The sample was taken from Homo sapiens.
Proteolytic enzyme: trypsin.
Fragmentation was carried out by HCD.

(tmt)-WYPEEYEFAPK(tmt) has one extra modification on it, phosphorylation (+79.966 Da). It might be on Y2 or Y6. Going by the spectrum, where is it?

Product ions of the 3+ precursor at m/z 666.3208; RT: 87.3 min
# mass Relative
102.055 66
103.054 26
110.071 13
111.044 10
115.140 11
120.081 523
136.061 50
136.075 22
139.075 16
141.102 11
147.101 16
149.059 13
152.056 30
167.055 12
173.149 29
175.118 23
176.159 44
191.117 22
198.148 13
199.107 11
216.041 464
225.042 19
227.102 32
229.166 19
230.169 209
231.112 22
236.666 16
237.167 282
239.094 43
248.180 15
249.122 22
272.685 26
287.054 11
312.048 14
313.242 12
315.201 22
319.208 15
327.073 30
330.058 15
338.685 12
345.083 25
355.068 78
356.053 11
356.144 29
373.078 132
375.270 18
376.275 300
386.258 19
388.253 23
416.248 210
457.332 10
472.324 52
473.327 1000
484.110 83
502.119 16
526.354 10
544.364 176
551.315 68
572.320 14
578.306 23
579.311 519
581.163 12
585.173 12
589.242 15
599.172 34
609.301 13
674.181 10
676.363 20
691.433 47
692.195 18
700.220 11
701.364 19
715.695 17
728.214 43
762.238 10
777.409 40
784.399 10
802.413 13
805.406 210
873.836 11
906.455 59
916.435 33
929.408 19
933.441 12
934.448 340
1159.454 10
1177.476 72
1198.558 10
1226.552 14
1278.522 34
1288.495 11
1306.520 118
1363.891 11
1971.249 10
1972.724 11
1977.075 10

Localized to Y6: (tmt)-WYPEEY(ph)EFAPK(tmt). b2 at 579.311, b4 at 805.406 and b5 at 934.448 can be explained by Y6 but not by Y2.

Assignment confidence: almost certain
Ions assigned: 102.055 Imm-E, 120.081 Imm-F, 136.075 Imm-Y, 199.107 int(PE-CO), 216.041 Imm-Y(ph), 227.102 int(PE), 230.169 tag ion, 237.167 y2^2, 272.685 y3^2, 345.083 int(EY(ph)-CO), 355.068 int(EY(ph)-H2O), 356.144 int(PEE), 373.078 int(EY(ph)), 376.275 y1, 388.253 a1, 416.248 b1, 473.327 y2, 484.110 int(EEY(ph)-H2O), 502.119 int(EEY(ph)), 526.354 y3-H2O, 544.364 y3, 551.315 a2, 579.311 b2, 599.172 int(PEEY(ph)), 676.363 b3, 691.433 y4, 728.214 int(PEEY(ph)E), 777.409 a4, 805.406 b4, 906.455 a5, 916.435 b5-H2O, 934.448 b5, 1177.476 b6, 1278.522 a7, 1306.520 b7